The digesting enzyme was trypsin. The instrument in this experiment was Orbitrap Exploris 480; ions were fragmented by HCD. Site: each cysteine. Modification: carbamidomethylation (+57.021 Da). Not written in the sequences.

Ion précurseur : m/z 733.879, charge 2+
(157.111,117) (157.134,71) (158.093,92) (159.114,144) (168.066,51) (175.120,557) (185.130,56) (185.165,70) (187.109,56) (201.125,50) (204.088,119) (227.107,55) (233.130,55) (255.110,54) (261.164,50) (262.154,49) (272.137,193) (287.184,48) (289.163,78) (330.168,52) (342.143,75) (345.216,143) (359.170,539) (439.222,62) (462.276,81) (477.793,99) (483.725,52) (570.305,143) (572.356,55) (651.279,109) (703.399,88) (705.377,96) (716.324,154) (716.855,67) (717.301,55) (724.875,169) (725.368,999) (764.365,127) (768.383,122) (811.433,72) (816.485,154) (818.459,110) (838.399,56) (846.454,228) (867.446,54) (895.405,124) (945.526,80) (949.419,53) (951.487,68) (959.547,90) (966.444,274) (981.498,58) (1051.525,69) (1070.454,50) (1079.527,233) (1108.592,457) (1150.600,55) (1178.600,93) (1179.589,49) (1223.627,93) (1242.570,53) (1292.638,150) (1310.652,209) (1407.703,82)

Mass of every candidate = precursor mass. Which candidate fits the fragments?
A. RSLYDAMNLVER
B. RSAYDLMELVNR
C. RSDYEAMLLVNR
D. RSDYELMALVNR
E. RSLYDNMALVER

Option D, RSDYELMALVNR. The b and y ions that match come to 4 for A, 9 for B, 14 for C, 18 for D and 4 for E.

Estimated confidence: 99%
Matched peaks: 157.11: y1-18; 157.13: internal-AL-28; 158.09: y1-17; 175.12: y1; 185.13: internal-AL; 272.14: y2-17; 289.16: y2; 342.14: b3-17; 359.17: b3; 483.73: b8^2; 572.36: y5; 651.28: b5; 703.40: y6; 724.88: precursor-18^2; 725.37: precursor-17^2; 764.37: b6; 816.49: y7; 895.41: b7; 945.53: y8; 949.42: b8-17; 966.44: b8; 1079.53: b9; 1108.59: y9; 1150.60: a10; 1178.60: b10; 1223.63: y10; 1292.64: b11; 1310.65: y11